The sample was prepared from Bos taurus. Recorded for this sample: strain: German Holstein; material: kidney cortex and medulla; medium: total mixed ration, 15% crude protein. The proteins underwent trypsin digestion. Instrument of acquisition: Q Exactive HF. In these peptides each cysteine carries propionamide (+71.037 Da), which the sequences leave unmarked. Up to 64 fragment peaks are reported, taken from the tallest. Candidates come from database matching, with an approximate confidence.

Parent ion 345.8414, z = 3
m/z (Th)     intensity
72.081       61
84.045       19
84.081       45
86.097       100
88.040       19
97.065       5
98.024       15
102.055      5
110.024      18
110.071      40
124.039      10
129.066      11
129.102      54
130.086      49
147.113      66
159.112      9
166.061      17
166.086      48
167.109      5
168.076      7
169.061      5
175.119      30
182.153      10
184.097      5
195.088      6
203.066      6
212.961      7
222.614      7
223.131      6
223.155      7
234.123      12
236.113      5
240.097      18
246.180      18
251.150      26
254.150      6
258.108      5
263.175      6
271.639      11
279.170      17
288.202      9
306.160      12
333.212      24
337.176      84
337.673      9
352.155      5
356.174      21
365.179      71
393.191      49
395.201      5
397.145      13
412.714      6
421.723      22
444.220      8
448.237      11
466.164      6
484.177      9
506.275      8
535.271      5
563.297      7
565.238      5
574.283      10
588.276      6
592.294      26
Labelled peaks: 147.113 is y1 | 333.212 is y3 | 167.109 is y3 2+ | 448.237 is y4 | 535.271 is y5 | 592.294 is y6 | 444.220 is b5 | 588.276 is b7 | 129.102 is y1-H2O | 130.086 is y1-NH3 | 574.283 is y6-H2O | 72.081 is imm(V) | 84.081 is imm(K-NH3) | 86.097 is imm(L/I) | 88.040 is imm(D)
Leading candidate: AMGIAGSDVSK (confidence 95%)
Mods: none
Chemical formula: C42H74N12O16S
Calculated mass: 1034.5066 Da
Matched intensity: 39%
Backbone bonds with an ion: 5 of 10
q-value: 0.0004
Residues the ladder does not order: A1-A5, V9-S10